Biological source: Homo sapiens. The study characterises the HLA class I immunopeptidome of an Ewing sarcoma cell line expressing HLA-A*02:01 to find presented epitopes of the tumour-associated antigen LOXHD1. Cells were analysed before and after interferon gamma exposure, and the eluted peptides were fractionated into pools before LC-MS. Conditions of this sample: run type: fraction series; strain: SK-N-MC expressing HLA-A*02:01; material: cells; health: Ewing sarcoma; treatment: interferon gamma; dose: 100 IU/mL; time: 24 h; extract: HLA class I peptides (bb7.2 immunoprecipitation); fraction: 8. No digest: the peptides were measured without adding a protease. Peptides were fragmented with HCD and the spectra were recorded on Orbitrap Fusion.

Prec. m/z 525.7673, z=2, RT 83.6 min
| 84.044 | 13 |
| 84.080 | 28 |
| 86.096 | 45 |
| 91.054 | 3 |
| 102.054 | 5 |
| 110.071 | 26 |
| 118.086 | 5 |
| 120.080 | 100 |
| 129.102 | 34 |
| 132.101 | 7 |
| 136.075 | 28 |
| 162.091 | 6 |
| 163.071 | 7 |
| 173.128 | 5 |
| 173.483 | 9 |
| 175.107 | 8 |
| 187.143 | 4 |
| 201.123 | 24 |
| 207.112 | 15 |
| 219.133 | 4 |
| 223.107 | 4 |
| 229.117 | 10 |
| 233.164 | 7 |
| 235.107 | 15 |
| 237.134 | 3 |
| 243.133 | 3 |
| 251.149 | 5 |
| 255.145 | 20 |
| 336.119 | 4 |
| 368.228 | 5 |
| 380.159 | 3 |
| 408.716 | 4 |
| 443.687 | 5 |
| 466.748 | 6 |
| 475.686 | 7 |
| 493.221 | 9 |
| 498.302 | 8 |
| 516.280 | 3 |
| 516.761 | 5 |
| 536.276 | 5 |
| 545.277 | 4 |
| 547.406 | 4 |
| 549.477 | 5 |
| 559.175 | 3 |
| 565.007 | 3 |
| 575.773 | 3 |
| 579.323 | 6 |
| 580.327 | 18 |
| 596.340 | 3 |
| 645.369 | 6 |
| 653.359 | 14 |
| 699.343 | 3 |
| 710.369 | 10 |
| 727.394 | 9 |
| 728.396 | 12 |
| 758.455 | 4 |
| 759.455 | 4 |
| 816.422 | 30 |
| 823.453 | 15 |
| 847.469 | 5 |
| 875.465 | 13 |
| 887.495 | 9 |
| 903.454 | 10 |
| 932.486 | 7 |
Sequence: FSYGDILHV
Probability: 99%
Not ruled out: n/a
Modifications: none
Chemical formula: C50H71N11O14
Precursor mass error: +1.8 ppm
Explained intensity: 53%
Bond coverage: 7 of 8
From protein: Disks large homolog 3 (DLG3, Q92796)
Protein's organism: Homo sapiens
Precursor neutral mass: 1049.520 Da
Annotation:
imm. L/I 86.096
imm. H 110.071
y1 118.086
imm. F 120.080
imm. Y 136.075
internal DI-CO 201.123
a2 207.112
internal DI 229.117
b2 235.107
y2-H2O 237.134
internal LH 251.149
y2 255.145
internal YGD 336.119
y3 368.228
b3-H2O 380.159
y7²⁺ 408.716
precursor-H2O²⁺ 516.761
y5 596.340
y6 653.359
y7 816.422
y8 903.454